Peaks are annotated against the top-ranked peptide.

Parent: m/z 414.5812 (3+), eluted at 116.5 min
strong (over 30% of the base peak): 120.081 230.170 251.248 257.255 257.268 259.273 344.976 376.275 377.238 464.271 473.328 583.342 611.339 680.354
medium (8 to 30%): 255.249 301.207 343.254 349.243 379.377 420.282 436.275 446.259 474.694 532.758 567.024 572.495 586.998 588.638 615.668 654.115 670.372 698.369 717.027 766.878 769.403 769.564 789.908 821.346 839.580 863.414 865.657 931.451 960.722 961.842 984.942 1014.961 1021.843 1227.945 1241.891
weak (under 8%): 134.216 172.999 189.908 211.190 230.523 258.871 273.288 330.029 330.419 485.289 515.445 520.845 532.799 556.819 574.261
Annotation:
y1 +K(+229.16): 376.275
y2 +P: 473.328
b1 +(+229.16)-F: 377.238
b2 +S: 464.271
b3 +F: 611.339
b4 +S: 698.369
b5 +A: 769.403
b2-H2O: 446.259
b4-H2O: 680.354
a1: 349.243
a2: 436.275
a3: 583.342
a4: 670.372
imm(F): 120.081
intact tag: 230.170
Candidate: (+229.16)-FSFSAPK(+229.16)
Certainty: 98%
Modified residues: a TMT 6/10/11-plex tag on the N-terminus and a TMT 6/10/11-plex tag on K7; Theoretical neutral mass: 1240.7222 Da; Precursor error: -0.3 ppm; Cleavages seen: 6 of 6; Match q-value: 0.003; Measured neutral mass: 1240.722 Da

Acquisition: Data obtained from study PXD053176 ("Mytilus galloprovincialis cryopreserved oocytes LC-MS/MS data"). The biological material was derived from Mytilus galloprovincialis. Experimental condition: material: oocytes; multiplexed conditions: seawater control, DMSO 1.5 M, ethylene glycol 1.5 M, each cryoprotectant with flash freezing or monitored slow freezing; fraction: 8. The peptides result from digestion with trypsin. Recorded on LTQ Orbitrap Elite.